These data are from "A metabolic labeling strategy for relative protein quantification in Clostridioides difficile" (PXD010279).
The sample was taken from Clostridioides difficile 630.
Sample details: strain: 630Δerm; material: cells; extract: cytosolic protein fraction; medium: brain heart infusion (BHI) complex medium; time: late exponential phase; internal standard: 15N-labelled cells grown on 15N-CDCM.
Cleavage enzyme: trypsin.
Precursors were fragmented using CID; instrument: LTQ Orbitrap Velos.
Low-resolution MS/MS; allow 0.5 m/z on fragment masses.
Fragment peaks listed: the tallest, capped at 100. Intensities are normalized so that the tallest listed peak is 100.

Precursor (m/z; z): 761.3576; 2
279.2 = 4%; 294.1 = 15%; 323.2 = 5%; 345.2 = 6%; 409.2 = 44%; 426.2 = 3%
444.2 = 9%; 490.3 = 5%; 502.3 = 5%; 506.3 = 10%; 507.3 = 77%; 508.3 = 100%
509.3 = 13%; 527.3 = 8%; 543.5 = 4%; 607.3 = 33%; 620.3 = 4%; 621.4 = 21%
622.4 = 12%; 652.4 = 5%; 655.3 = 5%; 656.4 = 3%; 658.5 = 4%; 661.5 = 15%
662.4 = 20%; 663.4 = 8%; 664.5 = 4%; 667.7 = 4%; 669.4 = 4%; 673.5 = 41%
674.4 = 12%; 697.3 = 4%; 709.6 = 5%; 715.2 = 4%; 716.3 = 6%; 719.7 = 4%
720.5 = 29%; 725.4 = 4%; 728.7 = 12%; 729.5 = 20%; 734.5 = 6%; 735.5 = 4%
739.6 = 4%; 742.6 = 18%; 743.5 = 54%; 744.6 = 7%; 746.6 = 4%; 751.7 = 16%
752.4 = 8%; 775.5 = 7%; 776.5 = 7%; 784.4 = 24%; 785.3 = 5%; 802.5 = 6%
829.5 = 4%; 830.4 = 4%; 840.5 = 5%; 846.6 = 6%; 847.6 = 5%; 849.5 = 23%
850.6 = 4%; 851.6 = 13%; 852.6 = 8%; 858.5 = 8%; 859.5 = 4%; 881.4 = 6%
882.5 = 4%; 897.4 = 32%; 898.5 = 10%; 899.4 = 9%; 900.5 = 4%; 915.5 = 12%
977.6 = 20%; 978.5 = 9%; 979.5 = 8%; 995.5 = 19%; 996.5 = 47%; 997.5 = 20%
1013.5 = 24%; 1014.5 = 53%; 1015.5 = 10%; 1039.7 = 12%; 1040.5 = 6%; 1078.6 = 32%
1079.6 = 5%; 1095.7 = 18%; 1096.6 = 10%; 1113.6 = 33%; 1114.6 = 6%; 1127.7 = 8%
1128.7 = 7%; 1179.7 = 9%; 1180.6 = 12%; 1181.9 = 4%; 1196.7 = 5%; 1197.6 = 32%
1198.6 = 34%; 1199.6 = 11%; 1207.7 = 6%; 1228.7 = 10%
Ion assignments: y2+ at 294.1; y3+ at 409.2; y4+ at 508.3; y5+ at 607.3; y6+ at 720.5; y7+ at 849.5; y8+ at 977.6; y9+ at 1078.6; y10+ at 1207.7; y11++ at 661.5; b4+ at 444.2; b7+ at 802.5; b8+ at 915.5; b9+ at 1014.5; b10+ at 1113.6; b11+ at 1228.7; y4-H2O+ at 490.3; b4-H2O+ at 426.2; b5-H2O+ at 527.3; b6-H2O+ at 655.3; b7-H2O+ at 784.4; b8-H2O+ at 897.4; b9-H2O+ at 996.5; b10-H2O+ at 1095.7; precursor-H2O++ at 752.4; y4+ isotope at 509.3; y7+ isotope at 850.6; b8-H2O+ isotope at 898.5; y8+ isotope at 978.5; b9+ isotope at 1015.5; y9+ isotope at 1079.6; b10+ isotope at 1114.6
Top hit: EANETQELVVDM(+15.99)K [very strong, 99%]
Monoisotopic mass: 1520.7028 Da | Precursor error: -1.4 ppm | Share of listed intensity explained: 46% | Bonds covered: 10 of 12 | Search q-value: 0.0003 | Source protein: D-proline reductase proprotein prdA (prdA, Q17ZY9) | Stretches of unproven order: E1-A2, M12-K13